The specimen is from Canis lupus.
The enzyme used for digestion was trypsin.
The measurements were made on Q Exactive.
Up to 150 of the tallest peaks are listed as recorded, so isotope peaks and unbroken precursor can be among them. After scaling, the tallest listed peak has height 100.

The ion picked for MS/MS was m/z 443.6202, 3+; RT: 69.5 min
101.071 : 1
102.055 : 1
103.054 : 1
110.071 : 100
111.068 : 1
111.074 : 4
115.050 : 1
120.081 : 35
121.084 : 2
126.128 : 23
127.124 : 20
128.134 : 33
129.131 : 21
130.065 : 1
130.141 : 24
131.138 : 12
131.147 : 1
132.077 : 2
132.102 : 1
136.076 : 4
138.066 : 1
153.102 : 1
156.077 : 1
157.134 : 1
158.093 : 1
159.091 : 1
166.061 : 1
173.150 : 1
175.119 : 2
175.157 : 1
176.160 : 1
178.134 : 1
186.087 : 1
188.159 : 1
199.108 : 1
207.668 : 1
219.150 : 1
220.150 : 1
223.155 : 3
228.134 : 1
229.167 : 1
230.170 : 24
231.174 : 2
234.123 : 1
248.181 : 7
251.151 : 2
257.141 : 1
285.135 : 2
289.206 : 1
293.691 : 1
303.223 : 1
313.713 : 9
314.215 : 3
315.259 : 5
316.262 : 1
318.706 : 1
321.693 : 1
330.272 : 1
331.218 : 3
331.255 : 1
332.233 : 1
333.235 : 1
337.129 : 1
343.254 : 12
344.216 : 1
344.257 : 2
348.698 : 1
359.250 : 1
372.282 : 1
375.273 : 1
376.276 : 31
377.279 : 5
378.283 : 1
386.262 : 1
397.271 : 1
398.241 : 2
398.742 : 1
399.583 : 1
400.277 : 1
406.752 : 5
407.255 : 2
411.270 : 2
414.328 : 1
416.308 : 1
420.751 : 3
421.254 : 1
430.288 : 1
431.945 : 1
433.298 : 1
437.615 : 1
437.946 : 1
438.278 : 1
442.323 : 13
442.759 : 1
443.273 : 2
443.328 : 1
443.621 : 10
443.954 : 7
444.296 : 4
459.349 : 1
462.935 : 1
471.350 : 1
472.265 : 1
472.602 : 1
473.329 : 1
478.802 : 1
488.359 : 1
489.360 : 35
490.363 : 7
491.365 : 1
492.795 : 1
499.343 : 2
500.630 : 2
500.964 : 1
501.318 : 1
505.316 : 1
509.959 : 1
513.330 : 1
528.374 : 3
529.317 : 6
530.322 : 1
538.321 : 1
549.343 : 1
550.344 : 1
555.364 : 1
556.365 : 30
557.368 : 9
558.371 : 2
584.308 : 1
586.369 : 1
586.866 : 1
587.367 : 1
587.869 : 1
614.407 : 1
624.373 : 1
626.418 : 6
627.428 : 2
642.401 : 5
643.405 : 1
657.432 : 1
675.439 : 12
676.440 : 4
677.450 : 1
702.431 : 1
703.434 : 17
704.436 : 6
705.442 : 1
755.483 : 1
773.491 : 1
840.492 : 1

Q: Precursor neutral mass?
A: Result 1327.839 Da; calc: (m/z − 1.00728) × 3.

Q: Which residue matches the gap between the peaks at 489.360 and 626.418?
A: A difference of 137.058 is observed; it matches histidine (H), residue mass 137.059.

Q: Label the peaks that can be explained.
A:
376.28 y1
489.36 y2
626.42 y3
313.71 y3++
773.49 y4
343.25 b1
556.37 b3
703.43 b4
840.49 b5
420.75 b5++
359.25 y1-NH3
471.35 y2-H2O
315.26 a1
414.33 a2
528.37 a3
675.44 a4
437.62 precursor-H2O+++
437.95 precursor-NH3+++
443.62 precursor+++
223.16 internal-HL-CO
251.15 internal-HL
257.14 internal-FH-CO
285.14 internal-FH
110.07 H immonium
120.08 F immonium
230.17 whole tag
126.13 reporter
127.12 reporter
128.13 reporter
129.13 reporter
130.14 reporter
131.14 reporter
131.15 reporter
111.07 H immonium iso1
121.08 F immonium iso1
231.17 whole tag iso1
314.22 y3++ iso1
316.26 a1 iso1
344.26 b1 iso1
377.28 y1 iso1
378.28 y1 iso2
421.25 b5++ iso1
438.28 precursor-NH3+++ iso1
443.95 precursor+++ iso1
490.36 y2 iso1
491.37 y2 iso2
557.37 b3 iso1
558.37 b3 iso2
676.44 a4 iso1
677.45 a4 iso2
704.44 b4 iso1
705.44 b4 iso2

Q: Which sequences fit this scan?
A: (tmt)-LVNFHLK(tmt)
Probability correct: 0.95

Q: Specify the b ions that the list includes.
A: b1, b3, b4 and b5.

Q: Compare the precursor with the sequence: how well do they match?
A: A theoretical m/z of 443.6200 puts the error at +0.4 ppm.

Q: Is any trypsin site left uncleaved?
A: No site was missed.